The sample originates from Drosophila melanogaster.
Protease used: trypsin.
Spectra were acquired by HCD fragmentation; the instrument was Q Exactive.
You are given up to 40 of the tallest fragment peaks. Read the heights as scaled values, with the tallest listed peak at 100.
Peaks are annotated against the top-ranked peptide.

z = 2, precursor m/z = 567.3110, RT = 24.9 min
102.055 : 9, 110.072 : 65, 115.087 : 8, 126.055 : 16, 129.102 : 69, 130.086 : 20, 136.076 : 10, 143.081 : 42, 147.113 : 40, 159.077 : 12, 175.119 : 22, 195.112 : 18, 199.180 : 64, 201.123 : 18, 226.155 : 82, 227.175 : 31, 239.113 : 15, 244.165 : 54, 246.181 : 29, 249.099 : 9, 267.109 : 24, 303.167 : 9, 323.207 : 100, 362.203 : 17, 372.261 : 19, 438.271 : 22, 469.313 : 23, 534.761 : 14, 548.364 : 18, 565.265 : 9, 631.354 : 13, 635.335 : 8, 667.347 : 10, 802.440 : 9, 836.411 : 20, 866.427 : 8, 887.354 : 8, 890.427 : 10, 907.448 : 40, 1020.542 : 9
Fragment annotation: 129.10 is y1-H2O, 130.09 is y1-NH3, 147.11 is y1, 199.18 is a2, 227.18 is b2, 362.20 is y3, 635.34 is y6, 836.41 is y8, 890.43 is y9-NH3, 907.45 is y9
Best match: ILASNSSVNTK
Confidence in the match: 0.99
Other candidates: none
Modifications: none | Formula: C47H84N14O18 | Error: -1.2 ppm | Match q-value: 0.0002 | Measured neutral mass: 1132.607 Da | Stretches of unproven order: S4-N5, S6-V8, N9-T10